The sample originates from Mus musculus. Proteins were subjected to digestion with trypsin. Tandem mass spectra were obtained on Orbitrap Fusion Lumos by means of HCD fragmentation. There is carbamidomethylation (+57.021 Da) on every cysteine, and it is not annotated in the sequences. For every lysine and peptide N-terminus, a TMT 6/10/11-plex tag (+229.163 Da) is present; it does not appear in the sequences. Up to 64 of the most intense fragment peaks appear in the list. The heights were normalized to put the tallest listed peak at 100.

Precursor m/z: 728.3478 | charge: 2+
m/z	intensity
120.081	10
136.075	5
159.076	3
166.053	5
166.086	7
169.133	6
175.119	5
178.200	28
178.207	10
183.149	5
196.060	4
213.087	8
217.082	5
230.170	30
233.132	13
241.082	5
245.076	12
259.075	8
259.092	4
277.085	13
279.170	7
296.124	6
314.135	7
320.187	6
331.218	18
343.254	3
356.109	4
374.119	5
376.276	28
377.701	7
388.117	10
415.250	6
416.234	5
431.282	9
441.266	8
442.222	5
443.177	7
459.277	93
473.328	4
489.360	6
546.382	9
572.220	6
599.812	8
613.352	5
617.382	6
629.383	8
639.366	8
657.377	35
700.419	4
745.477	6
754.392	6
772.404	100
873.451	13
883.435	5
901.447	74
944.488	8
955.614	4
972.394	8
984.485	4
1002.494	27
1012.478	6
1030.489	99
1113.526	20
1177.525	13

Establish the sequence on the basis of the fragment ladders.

The neutral mass is 1454.681 Da for the 2+ precursor at m/z 728.3478.

Starting from a proton (1.007), the b series reads from the N-terminus:
b1 331.218: +330.211 = T with the terminal +229.16
b2 459.277: +128.059 = Q
b4 657.377: +198.100 = possibly P + T
b5 772.404: +115.027 = D
b6 901.447: +129.043 = E
b7 1030.489: +129.042 = E
b8 1177.525: +147.036 = M(+15.99)
Last b ion to MH+ minus water: 260.15 = possibly F + L/I

Reading, N- to C-terminus: TQ<gap 198.100>DEEM[+15.9949]<gap 260.15> (unresolved stretches are given as masses).

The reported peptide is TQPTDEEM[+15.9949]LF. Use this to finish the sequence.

198.100: PT, 198.100 by calculation
260.15: LF, 260.152 by calculation
Calculated mass 1454.680 Da; observed 1454.681 Da.

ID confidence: near certain, 99%
Explained peaks: b5 772.404, b7 1030.489, b2 459.277, b6 901.447, b4 657.377, tag ion 230.170, a7 1002.494, b8-CH4SO 1113.526, b1 331.218, a6 873.451, b8 1177.525, internal-EM[+15.9949] 277.085, internal-DE 245.076, F immonium 120.081, a2 431.282, a4 629.383, internal-EM[+15.9949]-H2O 259.075, b2-H2O 441.266, b4-H2O 639.366, y1 166.086, y2 279.170, internal-PTD 314.135, internal-PTDE 443.177, b7-H2O 1012.478, b5-H2O 754.392, internal-PTDEE 572.220, internal-PTD-H2O 296.124, internal-TD 217.082, b6-H2O 883.435, internal-EE-H2O 241.082, internal-DEE 374.119, internal-EE 259.092, internal-DEE-H2O 356.109